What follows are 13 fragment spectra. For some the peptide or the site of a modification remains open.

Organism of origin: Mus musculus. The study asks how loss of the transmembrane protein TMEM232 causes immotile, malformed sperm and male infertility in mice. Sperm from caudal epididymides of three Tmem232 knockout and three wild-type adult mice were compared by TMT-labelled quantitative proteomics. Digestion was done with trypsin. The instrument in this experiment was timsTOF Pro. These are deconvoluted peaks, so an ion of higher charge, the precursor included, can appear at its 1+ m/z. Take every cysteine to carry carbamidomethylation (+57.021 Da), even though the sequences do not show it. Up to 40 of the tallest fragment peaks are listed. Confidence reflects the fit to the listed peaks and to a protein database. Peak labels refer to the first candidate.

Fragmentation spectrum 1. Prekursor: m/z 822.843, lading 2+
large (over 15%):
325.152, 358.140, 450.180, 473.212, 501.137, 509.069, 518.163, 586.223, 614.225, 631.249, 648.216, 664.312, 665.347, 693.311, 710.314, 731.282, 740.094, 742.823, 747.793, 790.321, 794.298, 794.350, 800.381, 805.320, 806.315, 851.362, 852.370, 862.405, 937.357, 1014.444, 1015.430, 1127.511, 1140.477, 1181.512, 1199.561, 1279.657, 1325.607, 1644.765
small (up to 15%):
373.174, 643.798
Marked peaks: {"501.137": "b4-NH3", "518.163": "b4", "614.225": "b5-NH3", "631.249": "b5", "742.823": "y13++", "794.298": "b6", "794.350": "y7", "851.362": "y8", "1127.511": "y10"}
Shortlist:
1. CENNLYGMGTSNER, probability 90%
Molecular formula: C64H101N21O26S2; Monoisotopic mass: 1643.6668 Da; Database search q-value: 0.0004; Organism: Mus musculus; Order taken from the database: E2-N4, M8-R14

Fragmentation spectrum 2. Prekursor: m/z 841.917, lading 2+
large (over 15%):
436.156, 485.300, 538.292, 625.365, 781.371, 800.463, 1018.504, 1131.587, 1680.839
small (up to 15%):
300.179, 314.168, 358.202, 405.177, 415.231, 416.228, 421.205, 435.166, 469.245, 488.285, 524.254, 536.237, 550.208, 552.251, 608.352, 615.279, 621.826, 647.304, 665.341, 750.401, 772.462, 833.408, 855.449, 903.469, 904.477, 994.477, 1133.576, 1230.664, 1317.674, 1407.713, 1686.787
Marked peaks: {"358.202": "y3", "415.231": "y4", "435.166": "b4-H2O", "524.254": "a5", "552.251": "b5", "608.352": "y6-NH3", "625.365": "y6", "665.341": "b6", "833.408": "precursor-NH3++", "903.469": "y8", "904.477": "y8 isotope", "1018.504": "y9", "1131.587": "y10", "1230.664": "y11", "1317.674": "y12"}
Shortlist:
1. FMSSVIDMFPIGPNK, probability 99%
Molecular formula: C77H119N17O21S2; Monoisotopic mass: 1681.8208 Da; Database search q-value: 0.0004; Organism: Mus musculus; Order taken from the database: F1-S3, M8-F9, P10-I11, P13-K15

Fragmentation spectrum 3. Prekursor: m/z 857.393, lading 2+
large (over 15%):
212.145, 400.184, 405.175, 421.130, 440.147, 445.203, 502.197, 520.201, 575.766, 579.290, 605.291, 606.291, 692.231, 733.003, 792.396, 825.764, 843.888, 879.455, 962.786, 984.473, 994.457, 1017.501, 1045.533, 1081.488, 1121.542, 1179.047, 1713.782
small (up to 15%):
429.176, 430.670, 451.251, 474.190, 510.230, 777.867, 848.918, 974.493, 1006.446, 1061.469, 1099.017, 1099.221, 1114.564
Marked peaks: {"405.175": "b3", "502.197": "b4-H2O", "520.201": "b4", "579.290": "y4", "792.396": "y6", "994.457": "y8", "1081.488": "y9"}
Shortlist:
1. VSW[Dioxidation]DISDSNVEQFR, probability 40%

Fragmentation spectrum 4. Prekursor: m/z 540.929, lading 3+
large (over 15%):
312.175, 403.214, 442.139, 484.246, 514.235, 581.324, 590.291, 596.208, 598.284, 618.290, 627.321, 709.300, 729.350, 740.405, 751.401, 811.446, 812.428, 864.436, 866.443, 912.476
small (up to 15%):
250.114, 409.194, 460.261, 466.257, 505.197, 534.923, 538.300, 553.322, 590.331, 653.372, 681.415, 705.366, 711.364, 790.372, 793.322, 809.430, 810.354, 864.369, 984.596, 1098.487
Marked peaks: {"312.175": "y2", "409.194": "y3-H2O", "442.139": "b4", "514.235": "y4", "534.923": "precursor-H2O+++", "581.324": "y11-H2O++", "590.331": "y11++", "596.208": "b6", "627.321": "y5", "709.300": "b7", "740.405": "y6", "810.354": "b8", "811.446": "y7", "912.476": "y8"}
Shortlist:
1. CS[Dehydrated]PDPGLTALLSDHR, probability 45%
2. CSPD[Dehydrated]PGLTALLSDHR, probability 40%
Organism: Mus musculus

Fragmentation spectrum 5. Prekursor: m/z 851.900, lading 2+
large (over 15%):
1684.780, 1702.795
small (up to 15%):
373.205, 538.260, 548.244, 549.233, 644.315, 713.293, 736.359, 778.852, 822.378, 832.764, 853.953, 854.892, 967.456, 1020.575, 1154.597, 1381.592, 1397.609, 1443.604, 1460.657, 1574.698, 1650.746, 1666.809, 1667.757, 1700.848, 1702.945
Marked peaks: {"548.244": "b5-H2O", "713.293": "b12-H2O++", "736.359": "b7", "778.852": "b13++", "967.456": "y7", "1443.604": "b12", "1460.657": "y12", "1702.795": "precursor"}
Shortlist:
1. ELGEHGLYEYTELK with a sodium ion in place of a proton (+21.982 Da) (unlocalised), probability 40%

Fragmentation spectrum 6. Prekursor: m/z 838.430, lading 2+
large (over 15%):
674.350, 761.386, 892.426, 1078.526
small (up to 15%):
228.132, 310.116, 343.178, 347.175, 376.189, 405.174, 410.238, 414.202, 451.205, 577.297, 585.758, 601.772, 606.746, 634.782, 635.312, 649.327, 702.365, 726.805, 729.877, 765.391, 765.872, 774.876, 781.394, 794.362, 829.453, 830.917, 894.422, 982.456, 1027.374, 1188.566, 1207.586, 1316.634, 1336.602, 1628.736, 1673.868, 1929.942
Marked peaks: {"228.132": "int(QV)", "577.297": "y5", "674.350": "y6", "761.386": "y7", "781.394": "y14++", "892.426": "y8", "1078.526": "y10", "1188.566": "y11-H2O", "1316.634": "y12-H2O"}
Shortlist:
1. IQVQQSVMSPPTTMK selected as M+1, probability 85%
Molecular formula: C71H123N19O23S2; Monoisotopic mass: 1673.8481 Da; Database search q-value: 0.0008; Organism: Mus musculus; Order taken from the database: Q2-Q5, S6-V7, P11-K15

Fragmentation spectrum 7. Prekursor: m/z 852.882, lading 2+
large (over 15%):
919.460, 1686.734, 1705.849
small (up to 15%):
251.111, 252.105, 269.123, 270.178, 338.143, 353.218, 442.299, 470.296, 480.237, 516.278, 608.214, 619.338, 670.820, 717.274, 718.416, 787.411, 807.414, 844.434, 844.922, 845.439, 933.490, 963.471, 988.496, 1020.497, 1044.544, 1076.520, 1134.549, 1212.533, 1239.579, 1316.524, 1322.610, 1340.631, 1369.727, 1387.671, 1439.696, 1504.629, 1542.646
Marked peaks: {"717.274": "b6", "988.496": "y8", "1212.533": "y10", "1316.524": "b11", "1504.629": "y12"}
Shortlist:
1. SLYESDNLEQDLEK and a sodium ion in place of a proton (+21.982 Da), position not fixed by the fragments, probability 40%

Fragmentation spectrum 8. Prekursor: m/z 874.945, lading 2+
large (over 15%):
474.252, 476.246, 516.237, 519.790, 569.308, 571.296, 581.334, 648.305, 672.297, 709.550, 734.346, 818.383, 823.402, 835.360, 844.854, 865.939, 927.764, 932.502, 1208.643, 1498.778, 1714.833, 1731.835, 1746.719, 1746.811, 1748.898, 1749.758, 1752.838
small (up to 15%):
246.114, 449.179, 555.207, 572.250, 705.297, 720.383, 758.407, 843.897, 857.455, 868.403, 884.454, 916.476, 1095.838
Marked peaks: {"476.246": "y4", "672.297": "b6-NH3", "865.939": "precursor-H2O++", "932.502": "y8"}
Shortlist:
1. QLN[Deamidated]GFQQEITLNTNK, probability 55%

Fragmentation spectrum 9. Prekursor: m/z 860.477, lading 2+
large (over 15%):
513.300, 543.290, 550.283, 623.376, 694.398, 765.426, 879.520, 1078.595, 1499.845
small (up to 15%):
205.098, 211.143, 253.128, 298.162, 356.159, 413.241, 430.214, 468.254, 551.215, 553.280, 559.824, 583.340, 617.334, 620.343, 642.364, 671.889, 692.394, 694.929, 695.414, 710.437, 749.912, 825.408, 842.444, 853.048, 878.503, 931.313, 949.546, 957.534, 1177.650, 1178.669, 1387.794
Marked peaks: {"205.098": "b2", "211.143": "int(PL)", "253.128": "y2", "413.241": "int(LVEA)", "430.214": "b4", "468.254": "y4", "513.300": "int(PSISK)", "543.290": "b5", "623.376": "int(PLVEAL)", "642.364": "b6", "694.398": "y13++", "749.912": "y14-NH3++", "765.426": "y7", "825.408": "b8-NH3", "842.444": "b8", "878.503": "y8", "949.546": "y9", "1078.595": "y10", "1177.650": "y11", "1387.794": "y13"}
Shortlist:
1. GFQPLVEALPSISKPH, probability 99%
Molecular formula: C80H126N20O22; Monoisotopic mass: 1718.9356 Da; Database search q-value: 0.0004; Order taken from the database: G1-F2, P10-I12, S13-K14, P15-H16

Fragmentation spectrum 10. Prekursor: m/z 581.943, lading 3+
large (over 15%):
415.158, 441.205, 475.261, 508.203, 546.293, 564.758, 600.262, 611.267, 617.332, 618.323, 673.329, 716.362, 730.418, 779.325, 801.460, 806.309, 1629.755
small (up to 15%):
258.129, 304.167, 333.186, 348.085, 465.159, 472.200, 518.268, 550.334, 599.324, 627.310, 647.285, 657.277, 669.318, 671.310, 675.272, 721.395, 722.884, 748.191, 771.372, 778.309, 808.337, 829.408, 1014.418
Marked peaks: {"333.186": "y3", "415.158": "b3", "472.200": "b7++", "475.261": "y5", "546.293": "y6", "599.324": "y7-H2O", "617.332": "y7", "657.277": "b5-H2O", "675.272": "b5", "730.418": "y8", "771.372": "y15++", "801.460": "y9", "806.309": "b6", "1014.418": "b8"}
Shortlist:
1. W[Oxidation]E[Dehydrated]TPYMHALAAAAASR, probability 55%
2. WET[Dehydrated]PYM[Oxidation]HALAAAAASR, probability 15%
3. WE[Dehydrated]TP[Oxidation]YMHALAAAAASR, probability 10%
4. WE[Dehydrated]TPYM[Oxidation]HALAAAAASR, probability 5%
Organism: Mus musculus

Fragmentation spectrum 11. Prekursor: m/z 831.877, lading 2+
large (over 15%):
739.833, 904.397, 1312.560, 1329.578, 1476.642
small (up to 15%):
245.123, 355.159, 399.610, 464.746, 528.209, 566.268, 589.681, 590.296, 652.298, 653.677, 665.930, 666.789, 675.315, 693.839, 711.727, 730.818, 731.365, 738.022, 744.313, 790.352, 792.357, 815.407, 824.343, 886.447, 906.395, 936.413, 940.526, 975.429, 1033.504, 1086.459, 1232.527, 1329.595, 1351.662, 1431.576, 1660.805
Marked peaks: {"355.159": "int(PEQ)", "675.315": "y5", "790.352": "y6", "904.397": "y7", "975.429": "y8", "1086.459": "y9-NH3", "1232.527": "y10", "1312.560": "y11-NH3", "1329.578": "y11", "1476.642": "y12"}
Shortlist:
1. SVFPEQANN[Deamidated]NEWAR, probability 85%
2. SVFPEQANNN[Deamidated]EWAR, probability 5%
Molecular formula: C72H103N21O25; Monoisotopic mass: 1661.7434 Da; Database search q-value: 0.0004; Organism: Mus musculus; Order taken from the database: S1-V2, E5-Q6, N10-R14

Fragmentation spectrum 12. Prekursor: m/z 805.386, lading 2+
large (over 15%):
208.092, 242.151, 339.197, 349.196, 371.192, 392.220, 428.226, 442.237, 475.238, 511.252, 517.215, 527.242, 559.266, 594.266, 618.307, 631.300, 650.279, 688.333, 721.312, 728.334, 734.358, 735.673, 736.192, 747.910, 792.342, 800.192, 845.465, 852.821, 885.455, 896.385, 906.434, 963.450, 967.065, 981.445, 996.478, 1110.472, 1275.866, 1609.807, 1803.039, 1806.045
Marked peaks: {"242.151": "b2", "428.226": "b3", "442.237": "y4-H2O", "559.266": "b4", "618.307": "y6", "906.434": "y9-NH3", "963.450": "y10-NH3"}
Shortlist:
1. LQWMAGGTFTGEALQ, probability 75%

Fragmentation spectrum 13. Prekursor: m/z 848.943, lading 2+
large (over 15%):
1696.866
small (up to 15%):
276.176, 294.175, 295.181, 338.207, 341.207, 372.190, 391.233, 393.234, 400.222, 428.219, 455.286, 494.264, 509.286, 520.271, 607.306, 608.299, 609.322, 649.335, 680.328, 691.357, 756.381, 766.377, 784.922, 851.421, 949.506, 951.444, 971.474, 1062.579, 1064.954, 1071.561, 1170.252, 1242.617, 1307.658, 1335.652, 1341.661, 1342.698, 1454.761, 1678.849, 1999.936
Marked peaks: {"294.175": "y2", "338.207": "b3-H2O", "391.233": "y3", "455.286": "b4", "607.306": "y5", "949.506": "y9", "1242.617": "y12", "1341.661": "y13", "1454.761": "y14", "1696.866": "precursor"}
Shortlist:
1. EILVGDVGATITDPFK, carrying a sodium ion in place of a proton (+21.982 Da) at an undetermined site, probability 40%